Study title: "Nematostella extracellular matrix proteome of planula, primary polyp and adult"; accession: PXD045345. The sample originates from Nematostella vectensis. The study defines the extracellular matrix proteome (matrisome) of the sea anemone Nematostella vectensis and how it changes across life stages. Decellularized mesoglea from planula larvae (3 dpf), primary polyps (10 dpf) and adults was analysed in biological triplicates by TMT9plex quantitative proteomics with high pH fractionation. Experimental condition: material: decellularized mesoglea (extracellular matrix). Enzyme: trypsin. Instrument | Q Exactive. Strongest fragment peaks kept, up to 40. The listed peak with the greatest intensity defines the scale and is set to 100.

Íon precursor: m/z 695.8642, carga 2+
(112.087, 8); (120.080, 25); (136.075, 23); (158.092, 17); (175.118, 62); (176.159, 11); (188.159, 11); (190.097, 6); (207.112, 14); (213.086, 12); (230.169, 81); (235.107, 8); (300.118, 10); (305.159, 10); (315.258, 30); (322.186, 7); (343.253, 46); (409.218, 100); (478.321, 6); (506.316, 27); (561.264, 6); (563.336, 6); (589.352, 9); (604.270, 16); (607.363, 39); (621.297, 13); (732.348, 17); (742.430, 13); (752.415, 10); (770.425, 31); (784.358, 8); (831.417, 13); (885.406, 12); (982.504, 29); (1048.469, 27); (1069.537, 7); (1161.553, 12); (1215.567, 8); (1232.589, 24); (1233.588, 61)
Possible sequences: {"[TMT6plex]-LYTYPDSFR": "confident, 99%"}
PTMs: a TMT 6/10/11-plex tag on the N-terminus | Formula: C63[13C]4H96N13[15N]O18 | Calculated mass: 1389.7132 Da | Precursor error: +0.5 ppm | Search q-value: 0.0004 | Protein's organism: Nematostella vectensis | Observed mass: 1389.714 Da | Order taken from the database: P5-D6
Peak labels:
(112.087, 8) (imm R-17); (120.080, 25) (imm F); (136.075, 23) (imm Y); (158.092, 17) (y1-17); (175.118, 62) (y1); (176.159, 11) (unknown); (188.159, 11) (unknown); (190.097, 6) (unknown); (207.112, 14) (internal SF-28); (213.086, 12) (internal PD); (230.169, 81) (whole tag); (235.107, 8) (internal SF); (300.118, 10) (internal PDS); (305.159, 10) (y2-17); (315.258, 30) (a1); (322.186, 7) (y2); (343.253, 46) (b1); (409.218, 100) (y3); (478.321, 6) (a2); (506.316, 27) (b2); (561.264, 6) (unknown); (563.336, 6) (unknown); (589.352, 9) (b3-18); (604.270, 16) (y5-17); (607.363, 39) (b3); (621.297, 13) (y5); (732.348, 17) (unknown); (742.430, 13) (a4); (752.415, 10) (b4-18); (770.425, 31) (b4); (784.358, 8) (y6); (831.417, 13) (unknown); (885.406, 12) (y7); (982.504, 29) (b6); (1048.469, 27) (y8); (1069.537, 7) (b7); (1161.553, 12) (unknown); (1215.567, 8) (unknown); (1232.589, 24) (unknown); (1233.588, 61) (unknown)